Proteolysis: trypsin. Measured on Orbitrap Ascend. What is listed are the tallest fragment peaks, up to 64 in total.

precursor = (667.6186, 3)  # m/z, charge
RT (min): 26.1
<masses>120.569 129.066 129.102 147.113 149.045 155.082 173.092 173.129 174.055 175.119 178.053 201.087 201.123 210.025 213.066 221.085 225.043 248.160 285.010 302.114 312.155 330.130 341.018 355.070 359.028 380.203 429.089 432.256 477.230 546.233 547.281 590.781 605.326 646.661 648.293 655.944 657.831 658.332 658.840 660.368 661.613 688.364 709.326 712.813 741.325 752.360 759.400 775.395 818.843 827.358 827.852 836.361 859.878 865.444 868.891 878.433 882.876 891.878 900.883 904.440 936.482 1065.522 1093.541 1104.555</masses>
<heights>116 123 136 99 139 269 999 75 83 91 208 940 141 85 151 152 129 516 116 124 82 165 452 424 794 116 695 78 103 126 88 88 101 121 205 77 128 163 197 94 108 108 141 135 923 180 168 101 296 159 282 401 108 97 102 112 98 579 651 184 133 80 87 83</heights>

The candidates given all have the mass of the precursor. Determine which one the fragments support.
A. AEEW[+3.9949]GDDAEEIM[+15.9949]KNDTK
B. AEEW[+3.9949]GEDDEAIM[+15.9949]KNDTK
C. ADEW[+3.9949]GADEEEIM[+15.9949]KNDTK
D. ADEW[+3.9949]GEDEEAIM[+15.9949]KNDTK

B, peptide AEEW[+3.9949]GEDDEAIM[+15.9949]KNDTK. Compare the matched b and y ions: 12 for A, 16 for B, 6 for C and 8 for D.

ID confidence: fairly high, 90%
Fragment ions: 147.113 = y1; 248.160 = y2; 477.230 = y4; 605.326 = y5; 752.360 = y6; 865.444 = y7; 936.482 = y8; 1065.522 = y9; 590.781 = y10++; 648.293 = y11++; 712.813 = y12++; 741.325 = y13++; 836.361 = y14++; 900.883 = y15++; 201.087 = b2; 330.130 = b3; 129.102 = y1-H2O; 688.364 = y6-CH4SO; 709.326 = y13-CH4SO++; 827.358 = y14-H2O++; 827.852 = y14-NH3++; 891.878 = y15-H2O++; 173.092 = a2; 661.613 = parent-H2O+++